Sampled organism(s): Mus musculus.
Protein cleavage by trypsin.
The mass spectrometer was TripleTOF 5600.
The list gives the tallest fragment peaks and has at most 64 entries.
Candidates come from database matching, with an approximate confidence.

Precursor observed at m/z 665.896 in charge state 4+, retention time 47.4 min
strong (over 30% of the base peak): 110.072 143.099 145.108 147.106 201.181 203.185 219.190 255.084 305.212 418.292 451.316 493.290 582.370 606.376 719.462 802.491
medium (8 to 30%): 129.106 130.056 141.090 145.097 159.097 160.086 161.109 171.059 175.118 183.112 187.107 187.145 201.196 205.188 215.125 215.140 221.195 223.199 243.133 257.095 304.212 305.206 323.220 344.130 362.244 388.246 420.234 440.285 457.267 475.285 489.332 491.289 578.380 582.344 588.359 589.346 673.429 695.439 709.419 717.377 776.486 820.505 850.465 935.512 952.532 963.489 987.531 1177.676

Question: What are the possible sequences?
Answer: [+304.2054]-TSLLTLEDVK[+304.2054]QELMK[+304.2054]
Confidence in the match: confident
Alternative assignments: none found

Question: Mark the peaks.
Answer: tag ion 305.212, y1 451.316, int(LTLE) 457.267, b2-H2O 475.285, b2 493.290, a3 578.380, b3-H2O 588.359, b3 606.376, y3 695.439, b4 719.462, b5-H2O 802.491, b5 820.505, y5-NH3 935.512, y5 952.532, b8 1177.676

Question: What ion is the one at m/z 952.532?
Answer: What appears at m/z 952.532 is y5, namely the last 5 residues (QELMK), charge 1+.

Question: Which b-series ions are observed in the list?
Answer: b2, b3, b4, b5 and b8.

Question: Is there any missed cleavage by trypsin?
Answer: Yes; the enzyme missed 1, after K10.